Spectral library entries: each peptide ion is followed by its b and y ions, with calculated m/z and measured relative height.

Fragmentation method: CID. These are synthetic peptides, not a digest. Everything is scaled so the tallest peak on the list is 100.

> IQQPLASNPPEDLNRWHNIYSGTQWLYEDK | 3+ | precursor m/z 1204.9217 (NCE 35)
370.2085 = 4 b3
554.2457 = 5 y4
651.3824 = 4 b6
667.3297 = 4 y5
852.4574 = 7 b8
853.4091 = 7 y6
877.4127 = 4 y14^2
949.5101 = 2 b9
970.4523 = 4 y15^2
981.4677 = 2 y7
999.0031 = 11 b17^2
1048.5028 = 7 y16^2
1056.0245 = 5 b18^2
1082.5153 = 44 y8
1105.5243 = 5 y17^2
1112.5665 = 28 b19^2
1139.5367 = 7 y9
1162.0664 = 26 y18^2
1175.6055 = 5 b11
1194.0981 = 7 b20^2
1219.5798 = 5 y19^2
1226.5688 = 7 y10
1284.1011 = 2 y20^2
1290.6324 = 4 b12
1332.6276 = 9 y21^2
1381.1539 = 100 y22^2
1389.6321 = 12 y11
1438.1754 = 16 y23^2
1473.7178 = 9 b25^2
1481.6914 = 35 y24^2
1502.7162 = 5 y12
1517.7594 = 19 b14
1573.7520 = 7 y26^2
1611.7914 = 5 b27^2
1616.7592 = 5 y13
1676.3127 = 7 b28^2
1686.3076 = 12 y28^2

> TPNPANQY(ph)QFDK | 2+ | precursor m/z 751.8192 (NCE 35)
262.1397 = 5 y2
313.1506 = 5 b3
409.2082 = 10 y3
410.2034 = 2 b4
454.6811 = 1 y6^2
481.2405 = 11 b5
511.7026 = 3 y7^2
537.2667 = 7 y4
547.2211 = 8 y8^2
595.7476 = 82 y9^2
652.7690 = 100 y10^2
701.2953 = 36 y11^2
723.3420 = 7 b7
780.2964 = 21 y5
908.3550 = 12 y6
966.3717 = 5 b8
1022.3979 = 41 y7
1093.4351 = 11 y8
1094.4303 = 9 b9
1190.4878 = 97 y9
1241.4987 = 4 b10
1304.5308 = 13 y10
1356.5256 = 14 b11

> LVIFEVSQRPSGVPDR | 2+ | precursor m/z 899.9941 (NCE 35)
326.2438 = 1 b3
387.1987 = 11 y3
473.3122 = 2 b4
486.2671 = 3 y4
543.2885 = 5 y5
549.7861 = 2 y10^2
599.3204 = 33 y11^2
602.3548 = 5 b5
630.3206 = 4 y6
657.3643 = 2 b12^2
701.4232 = 4 b6
727.3734 = 55 y7
737.3759 = 5 y13^2
788.4553 = 2 b7
793.9179 = 11 y14^2
812.9383 = 2 b15^2
843.4521 = 5 y15^2
883.4744 = 6 y8
1072.6150 = 37 b9
1098.5651 = 2 y10
1197.6334 = 1 y11
1256.6997 = 7 b11
1313.7212 = 4 b12
1412.7897 = 36 b13
1624.8694 = 100 b15

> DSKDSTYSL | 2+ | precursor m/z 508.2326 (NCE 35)
203.0663 = 7 b2
219.1339 = 57 y2
223.5977 = 1 b4^2
267.1137 = 1 b5^2
317.6376 = 2 b6^2
331.1612 = 5 b3
382.1973 = 15 y3
399.1692 = 9 b7^2
407.2031 = 9 y7^2
442.6852 = 51 b8^2
446.1881 = 7 b4
450.7191 = 42 y8^2
483.2449 = 31 y4
533.2202 = 12 b5
570.2770 = 20 y5
634.2679 = 31 b6
685.3039 = 10 y6
797.3312 = 100 b7
813.3989 = 23 y7
884.3632 = 63 b8

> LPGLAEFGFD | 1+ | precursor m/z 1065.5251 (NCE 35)
452.2867 = 6 b5
485.2031 = 9 y4
581.3293 = 17 b6
614.2457 = 2 y5
685.2828 = 3 y6
728.3978 = 36 b7
785.4192 = 26 b8
798.3668 = 3 y7
855.3883 = 14 y8
932.4876 = 100 b9
952.4411 = 25 y9

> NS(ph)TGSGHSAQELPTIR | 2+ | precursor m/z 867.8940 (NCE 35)
288.2030 = 2 y2
383.0963 = 1 b3
440.1177 = 2 b4
464.2665 = 1 y8^2
486.3035 = 100 y4
576.3120 = 2 y10^2
599.3875 = 49 y5
604.8228 = 2 y11^2
625.2459 = 1 b12^2
648.3387 = 4 y12^2
673.7723 = 1 b13^2
676.8495 = 21 y13^2
721.2301 = 10 b7
724.2961 = 3 b14^2
727.3734 = 35 y14^2
728.4301 = 26 y6
780.8381 = 5 b15^2
808.2621 = 4 b8
810.8725 = 62 y15^2
856.4887 = 20 y7
927.5258 = 12 y8
1007.3578 = 1 b10
1014.5579 = 27 y9
1136.4004 = 13 b11
1151.6167 = 37 y10
1208.6382 = 10 y11
1249.4845 = 26 b12
1352.6917 = 4 y13
1560.6689 = 2 b15

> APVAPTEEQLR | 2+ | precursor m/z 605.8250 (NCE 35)
268.1656 = 24 b3
339.2027 = 34 b4
416.2616 = 3 y3
436.7273 = 27 y7^2
472.2458 = 13 y8^2
521.7800 = 2 y9^2
545.3042 = 5 y4
570.3064 = 28 y10^2
666.3457 = 2 b7
674.3468 = 3 y5
775.3945 = 5 y6
795.3883 = 1 b8
872.4472 = 100 y7
943.4843 = 45 y8
1036.5310 = 1 b10
1042.5527 = 15 y9

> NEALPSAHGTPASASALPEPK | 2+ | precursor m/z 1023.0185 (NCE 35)
315.1299 = 7 b3
428.2140 = 3 b4
470.2609 = 22 y4
583.3450 = 4 y5
654.3821 = 2 y6
681.8542 = 3 y14^2
683.3359 = 2 b7
717.3728 = 3 y15^2
741.4141 = 6 y7
760.8888 = 2 y16^2
788.3917 = 2 b17^2
809.4152 = 100 y17^2
812.4512 = 4 y8
820.3948 = 16 b8
865.9572 = 16 y18^2
877.4163 = 7 b9
899.4833 = 6 y9
901.4758 = 26 y19^2
965.9971 = 9 y20^2
978.4639 = 25 b10
1067.5731 = 54 y11
1146.5538 = 4 b12
1168.6208 = 12 y12
1225.6423 = 45 y13
1233.5858 = 2 b13
1304.6229 = 5 b14
1362.7012 = 39 y14
1391.6550 = 3 b15
1433.7383 = 7 y15
1462.6921 = 6 b16
1520.7704 = 4 y16
1575.7761 = 51 b17
1617.8231 = 60 y17
1730.9072 = 1 y18
1801.9443 = 24 y19

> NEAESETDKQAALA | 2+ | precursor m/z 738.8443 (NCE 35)
244.0928 = 1 b2
315.1299 = 2 b3
345.2133 = 1 y4
444.1725 = 3 b4
566.7413 = 2 b10^2
601.3668 = 2 y6
602.2598 = 8 b11^2
637.7784 = 55 b12^2
660.2471 = 5 b6
681.8228 = 3 y13^2
694.3204 = 100 b13^2
716.3937 = 5 y7
761.2948 = 1 b7
817.4414 = 1 y8
876.3218 = 3 b8
946.4840 = 1 y9
1004.4167 = 1 b9
1033.5160 = 2 y10
1132.4753 = 2 b10
1162.5586 = 1 y11
1203.5125 = 6 b11
1233.5957 = 1 y12
1274.5496 = 14 b12